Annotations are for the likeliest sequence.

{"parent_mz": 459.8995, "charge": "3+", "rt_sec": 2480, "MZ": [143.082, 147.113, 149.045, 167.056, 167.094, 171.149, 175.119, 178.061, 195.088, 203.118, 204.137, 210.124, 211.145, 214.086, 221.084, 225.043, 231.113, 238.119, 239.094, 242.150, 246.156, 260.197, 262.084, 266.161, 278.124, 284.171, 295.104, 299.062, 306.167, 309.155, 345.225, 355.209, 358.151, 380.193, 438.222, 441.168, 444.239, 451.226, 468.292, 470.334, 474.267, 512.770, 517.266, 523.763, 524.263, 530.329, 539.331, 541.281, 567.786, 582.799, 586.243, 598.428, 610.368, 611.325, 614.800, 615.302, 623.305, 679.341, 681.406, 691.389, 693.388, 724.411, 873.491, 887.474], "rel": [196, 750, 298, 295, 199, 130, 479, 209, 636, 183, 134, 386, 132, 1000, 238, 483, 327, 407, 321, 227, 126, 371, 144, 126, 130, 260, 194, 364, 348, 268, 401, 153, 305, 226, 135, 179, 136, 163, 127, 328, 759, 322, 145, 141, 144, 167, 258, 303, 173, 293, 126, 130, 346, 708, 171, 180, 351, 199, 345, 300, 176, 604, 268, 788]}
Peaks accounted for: {"y1": 175.119, "y4": 530.329, "y8++": 517.266, "b2": 231.113, "y10-NH3++": 615.302, "a2": 203.118}
Sequence: MVNDQLM(+15.99)LLER
ID confidence: 85%
Modified residues: oxidation on M7
Formula: C57H100N16O19S2
Calculated monoisotopic mass: 1376.6792 Da
Mass error: -1.8 ppm
Backbone bonds with an ion: 4 of 10
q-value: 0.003
Species: Mus musculus
Precursor neutral mass: 1376.677 Da
Order not fixed by the main ion series: M1-V2, D4-M7, L8-E10

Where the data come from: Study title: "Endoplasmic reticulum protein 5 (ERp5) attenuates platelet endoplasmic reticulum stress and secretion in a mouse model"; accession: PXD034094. organism=Mus musculus. Peptides were produced with trypsin as the protease. Spectra were acquired by HCD fragmentation; the instrument was Q Exactive HF.